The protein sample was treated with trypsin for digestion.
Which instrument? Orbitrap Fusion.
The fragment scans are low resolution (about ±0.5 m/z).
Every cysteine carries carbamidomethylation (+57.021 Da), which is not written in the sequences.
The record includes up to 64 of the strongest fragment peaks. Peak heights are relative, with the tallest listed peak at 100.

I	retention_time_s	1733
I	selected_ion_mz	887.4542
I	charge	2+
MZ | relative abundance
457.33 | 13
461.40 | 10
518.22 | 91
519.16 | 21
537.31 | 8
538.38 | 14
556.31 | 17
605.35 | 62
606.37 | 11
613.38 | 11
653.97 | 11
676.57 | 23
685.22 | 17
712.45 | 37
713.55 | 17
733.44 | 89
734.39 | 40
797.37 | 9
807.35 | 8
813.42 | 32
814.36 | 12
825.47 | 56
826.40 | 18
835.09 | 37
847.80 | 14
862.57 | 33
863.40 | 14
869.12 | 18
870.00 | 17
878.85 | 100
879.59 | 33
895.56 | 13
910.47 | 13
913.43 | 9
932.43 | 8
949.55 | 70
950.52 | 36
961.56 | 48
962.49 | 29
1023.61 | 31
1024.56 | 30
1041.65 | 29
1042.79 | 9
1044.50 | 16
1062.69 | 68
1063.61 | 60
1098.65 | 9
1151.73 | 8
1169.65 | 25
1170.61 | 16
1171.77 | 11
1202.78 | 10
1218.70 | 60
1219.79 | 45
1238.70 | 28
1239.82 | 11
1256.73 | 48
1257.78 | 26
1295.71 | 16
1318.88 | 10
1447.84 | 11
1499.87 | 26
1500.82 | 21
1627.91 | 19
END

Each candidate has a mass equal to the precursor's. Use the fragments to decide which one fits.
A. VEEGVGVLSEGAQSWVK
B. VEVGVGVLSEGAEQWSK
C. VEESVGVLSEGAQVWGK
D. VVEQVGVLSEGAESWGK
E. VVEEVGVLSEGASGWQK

Answer E: VVEEVGVLSEGASGWQK.

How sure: firm
Annotation:
ion	m/z
precursor-H2O^2	878.85
y4	518.22
y7	733.44
y9	949.55
y10	1062.69
y5	605.35
y12	1218.70
b8	825.47
b13	1256.73
y12 isotope	1219.79
y7 isotope	734.39
b7	712.45
y9 isotope	950.52
y8	862.57
b10-H2O	1023.61
b10	1041.65
b13-H2O	1238.70
b15	1499.87
b13 isotope	1257.78
b12	1169.65
y6	676.57
y4 isotope	519.16
b15 isotope	1500.82
b16	1627.91
b8 isotope	826.40
b7 isotope	713.55
b5	556.31
b14-H2O	1295.71
b12 isotope	1170.61
b5-H2O	538.38
y8 isotope	863.40
b4	457.33
b6	613.38
y5 isotope	606.37
b13-H2O isotope	1239.82
y3	461.40
b10 isotope	1042.79
b11	1098.65
y9-NH3	932.43
b12-H2O	1151.73